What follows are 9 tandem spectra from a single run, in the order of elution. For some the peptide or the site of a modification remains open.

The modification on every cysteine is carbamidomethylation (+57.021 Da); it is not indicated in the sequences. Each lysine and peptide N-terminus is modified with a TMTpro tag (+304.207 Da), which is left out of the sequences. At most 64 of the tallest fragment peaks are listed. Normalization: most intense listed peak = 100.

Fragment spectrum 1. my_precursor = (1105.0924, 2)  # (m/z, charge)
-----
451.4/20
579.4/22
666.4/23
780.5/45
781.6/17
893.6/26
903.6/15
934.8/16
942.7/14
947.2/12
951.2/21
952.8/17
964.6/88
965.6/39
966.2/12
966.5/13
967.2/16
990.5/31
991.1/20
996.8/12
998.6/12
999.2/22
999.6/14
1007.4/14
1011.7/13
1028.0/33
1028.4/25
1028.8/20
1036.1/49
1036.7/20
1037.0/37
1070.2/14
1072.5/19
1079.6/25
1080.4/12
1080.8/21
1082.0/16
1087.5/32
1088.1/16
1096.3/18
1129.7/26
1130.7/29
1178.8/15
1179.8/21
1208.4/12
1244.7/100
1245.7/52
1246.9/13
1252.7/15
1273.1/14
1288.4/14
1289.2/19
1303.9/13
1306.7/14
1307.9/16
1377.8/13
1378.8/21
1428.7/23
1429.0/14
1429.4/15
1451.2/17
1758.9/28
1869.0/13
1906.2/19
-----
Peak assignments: 451.4 = y1, 579.4 = y2, 666.4 = y3, 780.5 = y4, 781.6 = y4 isotope, 893.6 = y5, 964.6 = y6, 965.6 = y6 isotope, 1079.6 = y7, 1080.4 = y7 isotope, 1129.7 = b8, 1178.8 = y8, 1244.7 = b9, 1245.7 = b9 isotope, 1306.7 = y9, 1377.8 = y10, 1428.7 = b11
First choice: HGTCAAQVDALNSQK picked at isotope +1
P(correct): 0.99
Other possibilities: none
Modifications: only the fixed ones; Share of listed intensity explained: 39%; Backbone bonds with an ion: 10 of 14; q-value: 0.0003

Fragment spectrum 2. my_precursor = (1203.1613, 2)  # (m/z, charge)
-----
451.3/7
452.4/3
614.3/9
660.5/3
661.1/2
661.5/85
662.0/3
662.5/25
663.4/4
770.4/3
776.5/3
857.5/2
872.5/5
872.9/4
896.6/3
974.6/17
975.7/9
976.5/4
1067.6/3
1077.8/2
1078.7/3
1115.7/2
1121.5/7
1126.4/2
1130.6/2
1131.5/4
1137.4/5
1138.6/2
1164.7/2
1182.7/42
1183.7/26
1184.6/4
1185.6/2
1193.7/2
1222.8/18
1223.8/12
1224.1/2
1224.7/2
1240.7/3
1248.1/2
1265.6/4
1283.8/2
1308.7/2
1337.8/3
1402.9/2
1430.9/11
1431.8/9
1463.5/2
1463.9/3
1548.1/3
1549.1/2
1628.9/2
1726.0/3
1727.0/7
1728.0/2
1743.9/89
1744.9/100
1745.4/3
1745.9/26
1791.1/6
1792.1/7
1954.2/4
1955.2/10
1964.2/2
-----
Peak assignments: 451.3 = y1, 452.4 = y1 isotope, 614.3 = b3, 661.5 = y3, 770.4 = b4, 776.5 = y4, 857.5 = b5, 974.6 = y6, 975.7 = y6 isotope, 1067.6 = b7, 1164.7 = b8-H2O, 1182.7 = b8, 1183.7 = b8 isotope, 1193.7 = p-H2O^2+, 1222.8 = y8, 1223.8 = y8 isotope, 1283.8 = b9, 1337.8 = y9, 1402.9 = a10, 1430.9 = b10, 1431.8 = b10 isotope, 1548.1 = y11, 1549.1 = y11 isotope, 1628.9 = b12, 1726.0 = b13-H2O, 1743.9 = b13, 1744.9 = b13 isotope, 1791.1 = y13, 1792.1 = y13 isotope, 1954.2 = b15
First choice: HGDRSPIDTFPTDPIK picked at isotope +1
P(correct): 0.99
Other possibilities: none
Modifications: only the fixed ones; Share of listed intensity explained: 76%; Backbone bonds with an ion: 10 of 15; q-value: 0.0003

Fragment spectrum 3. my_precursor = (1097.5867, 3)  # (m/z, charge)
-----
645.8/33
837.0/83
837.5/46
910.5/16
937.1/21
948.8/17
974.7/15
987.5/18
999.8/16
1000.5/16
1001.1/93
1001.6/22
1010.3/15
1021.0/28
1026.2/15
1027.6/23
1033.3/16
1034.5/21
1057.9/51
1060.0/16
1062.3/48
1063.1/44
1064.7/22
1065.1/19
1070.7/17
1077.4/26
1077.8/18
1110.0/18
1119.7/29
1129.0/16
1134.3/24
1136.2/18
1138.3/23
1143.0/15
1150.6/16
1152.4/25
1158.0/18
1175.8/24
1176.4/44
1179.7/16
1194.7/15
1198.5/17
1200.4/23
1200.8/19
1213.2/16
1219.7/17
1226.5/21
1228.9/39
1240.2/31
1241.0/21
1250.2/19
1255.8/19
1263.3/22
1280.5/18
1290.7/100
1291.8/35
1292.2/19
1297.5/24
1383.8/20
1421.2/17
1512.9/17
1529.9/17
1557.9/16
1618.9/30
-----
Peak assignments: 645.8 = y9^2+, 837.0 = b10^2+, 937.1 = b12^2+, 1001.1 = b13^2+, 1290.7 = y9, 1291.8 = y9 isotope, 1557.9 = b9, 1618.9 = y12
First choice: SGKDAVMEMN[+0.9840]SIQPPKETTTNV
P(correct): 0.50
Other possibilities: none

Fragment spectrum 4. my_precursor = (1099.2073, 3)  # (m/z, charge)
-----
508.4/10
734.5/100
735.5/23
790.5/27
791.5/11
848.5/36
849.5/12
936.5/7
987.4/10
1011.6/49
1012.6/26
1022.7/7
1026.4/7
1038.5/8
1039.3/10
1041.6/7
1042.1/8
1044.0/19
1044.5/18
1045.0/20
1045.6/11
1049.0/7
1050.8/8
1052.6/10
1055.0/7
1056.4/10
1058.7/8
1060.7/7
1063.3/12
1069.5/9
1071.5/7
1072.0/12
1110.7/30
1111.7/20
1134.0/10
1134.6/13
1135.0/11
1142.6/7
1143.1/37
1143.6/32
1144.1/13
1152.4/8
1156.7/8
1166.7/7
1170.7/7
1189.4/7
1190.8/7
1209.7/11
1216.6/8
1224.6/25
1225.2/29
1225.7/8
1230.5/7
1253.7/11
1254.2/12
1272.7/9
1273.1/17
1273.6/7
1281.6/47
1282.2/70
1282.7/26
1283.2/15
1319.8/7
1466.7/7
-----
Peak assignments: 508.4 = y2, 734.5 = y4, 735.5 = y4 isotope, 790.5 = b4, 791.5 = b4 isotope, 848.5 = y5, 849.5 = y5 isotope, 936.5 = b13^2+, 987.4 = b14^2+, 1011.6 = y6, 1012.6 = y6 isotope, 1044.0 = b15^2+, 1071.5 = a7, 1110.7 = y7, 1111.7 = y7 isotope, 1143.1 = b17^2+, 1156.7 = b8 or y17^2+, 1209.7 = y8, 1224.6 = b18^2+, 1253.7 = y19^2+, 1272.7 = b19-H2O^2+, 1281.6 = b19^2+, 1466.7 = b10
First choice: HSTCPPN[+0.9840]GYFQYNTNVVYNPEGK
P(correct): 0.85
Other possibilities: none
Modifications: deamidation on N7; Share of listed intensity explained: 51%; Backbone bonds with an ion: 10 of 22; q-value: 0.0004

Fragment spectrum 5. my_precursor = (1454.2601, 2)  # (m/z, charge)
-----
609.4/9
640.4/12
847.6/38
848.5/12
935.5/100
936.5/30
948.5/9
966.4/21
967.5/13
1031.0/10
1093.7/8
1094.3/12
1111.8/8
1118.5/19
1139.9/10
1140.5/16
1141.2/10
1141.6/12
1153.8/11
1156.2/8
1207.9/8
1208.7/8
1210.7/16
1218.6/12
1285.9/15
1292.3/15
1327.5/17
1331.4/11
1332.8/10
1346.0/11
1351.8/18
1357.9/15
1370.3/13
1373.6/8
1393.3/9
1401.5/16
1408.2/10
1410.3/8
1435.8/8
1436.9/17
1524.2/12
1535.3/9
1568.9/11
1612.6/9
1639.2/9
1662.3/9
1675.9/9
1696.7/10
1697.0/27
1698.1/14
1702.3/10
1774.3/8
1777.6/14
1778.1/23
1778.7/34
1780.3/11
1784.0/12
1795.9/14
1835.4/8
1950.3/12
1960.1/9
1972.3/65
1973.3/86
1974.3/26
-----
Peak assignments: 847.6 = b5, 848.5 = b5 isotope, 948.5 = b6, 1093.7 = b7-H2O or b14^2+, 1111.8 = b7, 1153.8 = y7, 1210.7 = b8, 1435.8 = b10-H2O or y10-H2O, 1436.9 = y10-NH3 or b10-NH3, 1697.0 = y12, 1698.1 = y12 isotope, 1795.9 = y13
First choice: NLTVDTYVNENGEKITNMSR picked at isotope +1
P(correct): 0.55
Other possibilities: NLTVDTYVNEN[+0.9840]GEKITNMSR (confidence 0.25)
The 1 Da shift has two readings: isotope or deamidation.

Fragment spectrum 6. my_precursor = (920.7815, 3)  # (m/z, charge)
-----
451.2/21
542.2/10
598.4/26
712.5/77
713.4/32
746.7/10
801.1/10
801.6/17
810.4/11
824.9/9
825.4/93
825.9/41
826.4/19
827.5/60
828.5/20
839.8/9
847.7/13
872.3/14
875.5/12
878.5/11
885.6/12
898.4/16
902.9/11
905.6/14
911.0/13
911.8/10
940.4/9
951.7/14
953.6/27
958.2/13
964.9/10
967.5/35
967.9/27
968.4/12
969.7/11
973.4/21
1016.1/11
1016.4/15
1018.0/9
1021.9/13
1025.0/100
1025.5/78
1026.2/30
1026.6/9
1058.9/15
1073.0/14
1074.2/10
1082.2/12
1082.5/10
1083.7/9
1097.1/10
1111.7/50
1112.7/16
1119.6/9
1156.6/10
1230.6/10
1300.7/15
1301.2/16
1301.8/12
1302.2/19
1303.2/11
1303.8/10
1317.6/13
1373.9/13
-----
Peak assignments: 451.2 = y1, 598.4 = y2, 712.5 = y3, 713.4 = y3 isotope, 825.4 = b11^2+, 827.5 = y4, 828.5 = y4 isotope, 911.0 = b13^2+, 940.4 = y5, 967.5 = b14^2+, 1016.1 = b15-H2O^2+, 1025.0 = b15^2+, 1073.0 = b16-H2O^2+, 1082.2 = b16^2+, 1111.7 = y7, 1112.7 = y7 isotope, 1230.6 = b7, 1317.6 = b8
First choice: RCESFVFSGCDGNLN[+0.9840]NFK
P(correct): 0.95
Other possibilities: none
Modifications: deamidation on N15; Share of listed intensity explained: 46%; Backbone bonds with an ion: 8 of 17

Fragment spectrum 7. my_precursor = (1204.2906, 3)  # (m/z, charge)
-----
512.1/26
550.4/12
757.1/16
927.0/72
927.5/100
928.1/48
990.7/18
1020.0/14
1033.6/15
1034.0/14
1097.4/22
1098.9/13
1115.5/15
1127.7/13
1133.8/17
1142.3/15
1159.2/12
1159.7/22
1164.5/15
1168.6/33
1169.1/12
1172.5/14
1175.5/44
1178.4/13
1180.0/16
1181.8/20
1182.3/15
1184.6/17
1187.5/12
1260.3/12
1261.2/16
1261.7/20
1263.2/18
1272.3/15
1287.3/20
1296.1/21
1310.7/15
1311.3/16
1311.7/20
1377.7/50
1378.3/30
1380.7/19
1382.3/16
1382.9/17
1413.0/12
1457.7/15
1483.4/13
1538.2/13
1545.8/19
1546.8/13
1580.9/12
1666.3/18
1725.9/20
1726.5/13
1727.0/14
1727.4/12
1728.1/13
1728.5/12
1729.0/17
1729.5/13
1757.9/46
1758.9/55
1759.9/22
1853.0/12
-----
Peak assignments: no ion series assigned
First choice: no reliable match

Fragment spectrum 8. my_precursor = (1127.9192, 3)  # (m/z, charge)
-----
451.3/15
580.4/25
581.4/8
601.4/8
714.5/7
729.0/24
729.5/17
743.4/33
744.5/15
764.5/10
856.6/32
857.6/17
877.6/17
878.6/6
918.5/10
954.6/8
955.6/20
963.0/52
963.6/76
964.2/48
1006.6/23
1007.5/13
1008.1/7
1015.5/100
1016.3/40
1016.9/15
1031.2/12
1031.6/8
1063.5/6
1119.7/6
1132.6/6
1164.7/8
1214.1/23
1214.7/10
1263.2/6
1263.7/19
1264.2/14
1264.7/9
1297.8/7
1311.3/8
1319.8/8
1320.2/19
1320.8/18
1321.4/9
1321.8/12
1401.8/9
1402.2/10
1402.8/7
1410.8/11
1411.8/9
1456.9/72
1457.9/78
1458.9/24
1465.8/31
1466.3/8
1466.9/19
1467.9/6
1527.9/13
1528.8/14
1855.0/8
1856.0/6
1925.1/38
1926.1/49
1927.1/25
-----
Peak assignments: no ion series assigned
First choice: no peptide assigned

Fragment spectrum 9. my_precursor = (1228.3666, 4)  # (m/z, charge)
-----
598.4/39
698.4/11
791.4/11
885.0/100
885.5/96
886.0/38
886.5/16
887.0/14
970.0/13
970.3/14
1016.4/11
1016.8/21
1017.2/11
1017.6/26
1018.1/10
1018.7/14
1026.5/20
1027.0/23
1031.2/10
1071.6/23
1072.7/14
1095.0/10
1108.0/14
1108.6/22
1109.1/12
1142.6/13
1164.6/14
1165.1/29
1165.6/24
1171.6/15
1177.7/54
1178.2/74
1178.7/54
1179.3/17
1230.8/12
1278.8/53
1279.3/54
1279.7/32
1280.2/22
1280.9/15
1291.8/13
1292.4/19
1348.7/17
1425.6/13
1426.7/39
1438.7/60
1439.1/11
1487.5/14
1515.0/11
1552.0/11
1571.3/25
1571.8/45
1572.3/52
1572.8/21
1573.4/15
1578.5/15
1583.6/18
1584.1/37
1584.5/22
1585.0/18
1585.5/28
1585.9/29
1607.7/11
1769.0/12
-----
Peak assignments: 598.4 = y2, 791.4 = b11^2+, 885.0 = y12^2+, 970.0 = b14^2+, 1027.0 = b15^2+, 1071.6 = y6, 1072.7 = y6 isotope, 1108.6 = b16^2+, 1165.1 = b17^2+, 1177.7 = y17^2+, 1279.3 = b19^2+, 1280.9 = b30^3+, 1291.8 = y19^2+, 1426.7 = y33^3+, 1438.7 = b34^3+, 1571.8 = b24^2+, 1769.0 = y12
First choice: VTEGPRQ[+0.9840]EYSENNENYIEVPLIFDPVTREDLNMDFK
P(correct): 0.50
Other possibilities: VTEGPRQEYSEN[+0.9840]NENYIEVPLIFDPVTREDLNMDFK (confidence 0.10); VTEGPRQEYSENN[+0.9840]ENYIEVPLIFDPVTREDLNMDFK (confidence 0.10)
The doubt is over which residue is modified.

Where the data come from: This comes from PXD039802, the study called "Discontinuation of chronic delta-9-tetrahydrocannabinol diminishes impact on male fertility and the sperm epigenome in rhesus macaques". The sample comes from Macaca mulatta. Adult male rhesus macaques consumed daily THC edibles with stepwise dose increases, then stopped THC; each animal served as its own control. Seminal fluid was sampled before THC, at moderate and heavy THC doses, and after discontinuation, and compared by TMT quantitative proteomics. The sample: run type: fraction series; material: seminal fluid; mixed conditions: pre-THC, moderate THC, heavy THC and post-discontinuation samples plus pooled reference. The digesting enzyme was trypsin. The instrument used was Orbitrap Fusion. Low-resolution MS/MS; allow 0.5 m/z on fragment masses.